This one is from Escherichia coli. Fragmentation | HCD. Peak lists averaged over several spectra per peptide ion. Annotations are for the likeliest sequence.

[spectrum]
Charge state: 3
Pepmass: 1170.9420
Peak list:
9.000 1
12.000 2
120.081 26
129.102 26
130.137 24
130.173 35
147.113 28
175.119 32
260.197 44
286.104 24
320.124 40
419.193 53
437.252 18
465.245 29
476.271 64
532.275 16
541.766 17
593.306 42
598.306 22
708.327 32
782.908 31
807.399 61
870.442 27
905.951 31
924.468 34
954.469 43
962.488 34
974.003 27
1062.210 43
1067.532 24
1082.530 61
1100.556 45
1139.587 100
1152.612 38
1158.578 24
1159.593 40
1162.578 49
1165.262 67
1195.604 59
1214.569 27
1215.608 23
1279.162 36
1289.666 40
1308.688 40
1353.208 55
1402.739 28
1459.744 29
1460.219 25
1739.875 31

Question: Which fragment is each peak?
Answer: 147.113 [y1]; 260.197 [y2]; 476.271 [y4]; 1152.612 [y10]; 1289.666 [y11]; 1402.739 [y12]; 924.468 [y17^2]; 974.003 [y18^2]; 1279.162 [y24^2]; 1459.744 [y27^2]; 465.245 [b4]; 593.306 [b5]; 708.327 [b6]; 807.399 [b7]; 954.469 [b8]; 1082.530 [b10]; 541.766 [b10^2]; 1195.604 [b11]; 598.306 [b11^2]; 1308.688 [b12]; 782.908 [b14^2]; 129.102 [y1-18]; 437.252 [a4]; 1165.262 [p-17^3]; 419.193 [internal DVFG]; 120.081 [immonium F]

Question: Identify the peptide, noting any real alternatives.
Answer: VLDHQDVFGALLQQVGTTGEIHDYTALISELK
Reliability: confident, 99%